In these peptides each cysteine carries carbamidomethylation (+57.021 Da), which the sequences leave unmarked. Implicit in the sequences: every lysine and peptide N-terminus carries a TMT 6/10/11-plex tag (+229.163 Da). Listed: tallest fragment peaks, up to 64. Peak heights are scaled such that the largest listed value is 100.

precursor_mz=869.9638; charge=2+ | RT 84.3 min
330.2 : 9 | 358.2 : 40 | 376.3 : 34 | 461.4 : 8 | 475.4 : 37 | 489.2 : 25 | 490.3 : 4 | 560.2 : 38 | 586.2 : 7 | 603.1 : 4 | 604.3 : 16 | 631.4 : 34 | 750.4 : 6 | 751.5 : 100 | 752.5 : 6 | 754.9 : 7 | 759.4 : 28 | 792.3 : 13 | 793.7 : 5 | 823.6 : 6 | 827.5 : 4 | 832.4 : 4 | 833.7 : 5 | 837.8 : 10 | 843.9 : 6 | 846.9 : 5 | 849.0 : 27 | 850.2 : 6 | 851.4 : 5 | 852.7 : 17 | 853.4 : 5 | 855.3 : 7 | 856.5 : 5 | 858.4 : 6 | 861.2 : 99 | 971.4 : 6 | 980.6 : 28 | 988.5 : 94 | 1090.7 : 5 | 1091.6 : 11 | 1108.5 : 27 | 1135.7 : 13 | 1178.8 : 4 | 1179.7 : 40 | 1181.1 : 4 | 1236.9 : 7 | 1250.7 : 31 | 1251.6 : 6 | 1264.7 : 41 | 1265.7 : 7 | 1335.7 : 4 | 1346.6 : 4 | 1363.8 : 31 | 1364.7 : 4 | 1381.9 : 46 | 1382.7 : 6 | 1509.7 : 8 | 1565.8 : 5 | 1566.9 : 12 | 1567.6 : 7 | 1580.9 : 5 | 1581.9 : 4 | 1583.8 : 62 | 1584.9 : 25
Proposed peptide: QMAAQNDFEVK (confidence 99%)
Elemental formula: C70[13C]8H125N17[15N]2O23S; Bonds covered: 9 of 10; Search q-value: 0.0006; Protein's organism: Paratrimastix pyriformis; Residues whose order the peaks leave open: N6-D7
Fragment assignments: 330.2 -> a_1, 358.2 -> b_1, 376.3 -> y_1, 461.4 -> a_2, 475.4 -> y_2, 489.2 -> b_2, 490.3 -> b_2 isotope, 560.2 -> b_3, 586.2 -> y_3-H2O, 604.3 -> y_3, 631.4 -> b_4, 751.5 -> y_4, 752.5 -> y_4 isotope, 759.4 -> b_5, 856.5 -> b_6-NH3, 861.2 -> prec-H2O^2, 971.4 -> b_7-NH3, 980.6 -> y_6, 988.5 -> b_7, 1090.7 -> y_7-H2O, 1091.6 -> y_7-NH3, 1108.5 -> y_7, 1135.7 -> b_8, 1179.7 -> y_8, 1250.7 -> y_9, 1251.6 -> y_9 isotope, 1264.7 -> b_9, 1265.7 -> b_9 isotope, 1335.7 -> a_10, 1346.6 -> b_10-NH3, 1363.8 -> b_10, 1381.9 -> y_10, 1382.7 -> y_10 isotope

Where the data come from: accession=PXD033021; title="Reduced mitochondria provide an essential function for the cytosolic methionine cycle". Sample source (organism): Paratrimastix pyriformis. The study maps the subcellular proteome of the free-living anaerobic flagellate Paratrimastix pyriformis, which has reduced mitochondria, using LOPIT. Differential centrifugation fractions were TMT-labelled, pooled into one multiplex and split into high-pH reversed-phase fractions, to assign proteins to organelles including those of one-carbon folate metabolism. The sample: material: cells; tmt channels: differential centrifugation subcellular fractions (LOPIT). The digestion used trypsin. Fragmentation was carried out by CID, with Orbitrap Fusion as the instrument. Fragments were measured at unit resolution, so match them within 0.5 m/z.